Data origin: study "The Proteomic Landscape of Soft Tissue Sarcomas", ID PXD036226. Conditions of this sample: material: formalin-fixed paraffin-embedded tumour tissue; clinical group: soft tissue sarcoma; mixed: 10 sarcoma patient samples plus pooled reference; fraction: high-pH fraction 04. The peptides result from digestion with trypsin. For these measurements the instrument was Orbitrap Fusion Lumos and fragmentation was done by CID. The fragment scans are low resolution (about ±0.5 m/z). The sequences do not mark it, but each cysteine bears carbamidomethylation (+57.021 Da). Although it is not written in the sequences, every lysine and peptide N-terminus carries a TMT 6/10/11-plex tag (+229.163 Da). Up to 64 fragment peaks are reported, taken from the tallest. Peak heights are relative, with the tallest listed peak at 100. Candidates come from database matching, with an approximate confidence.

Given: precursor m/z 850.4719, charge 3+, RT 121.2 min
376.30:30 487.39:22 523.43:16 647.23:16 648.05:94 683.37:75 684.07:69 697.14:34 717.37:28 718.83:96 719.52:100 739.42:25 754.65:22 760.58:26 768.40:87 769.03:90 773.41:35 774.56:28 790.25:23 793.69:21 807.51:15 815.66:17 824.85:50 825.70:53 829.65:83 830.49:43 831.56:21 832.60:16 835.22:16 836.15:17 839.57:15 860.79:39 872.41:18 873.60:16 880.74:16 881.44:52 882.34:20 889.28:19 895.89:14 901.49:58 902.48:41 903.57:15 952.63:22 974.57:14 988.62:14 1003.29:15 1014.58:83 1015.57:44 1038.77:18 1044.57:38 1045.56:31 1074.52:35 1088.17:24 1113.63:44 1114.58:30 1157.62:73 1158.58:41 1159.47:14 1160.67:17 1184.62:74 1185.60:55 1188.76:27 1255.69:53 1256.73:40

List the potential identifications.
  ELSVDEAALHAAVIAINEAIDR: 0.99

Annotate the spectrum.
  717.37 y6
  830.49 y7
  901.49 y8
  1014.58 y9
  1113.63 y10
  1184.62 y11
  1255.69 y12
  697.14 y13 2+
  889.28 y17 2+
  773.41 b5
  487.39 b7 2+
  1044.57 b8
  1157.62 b9
  648.05 b10 2+
  683.37 b11 2+
  718.83 b12 2+
  768.40 b13 2+
  860.79 b15 2+
  1038.77 b18 2+
  1074.52 b19 2+
  815.66 y16-H2O 2+
  824.85 b14 2+ or y16 2+
  831.56 y7 isotope
  1015.57 y9 isotope
  1045.56 b8 isotope
  1114.58 y10 isotope
  1158.58 b9 isotope
  1185.60 y11 isotope
  1256.73 y12 isotope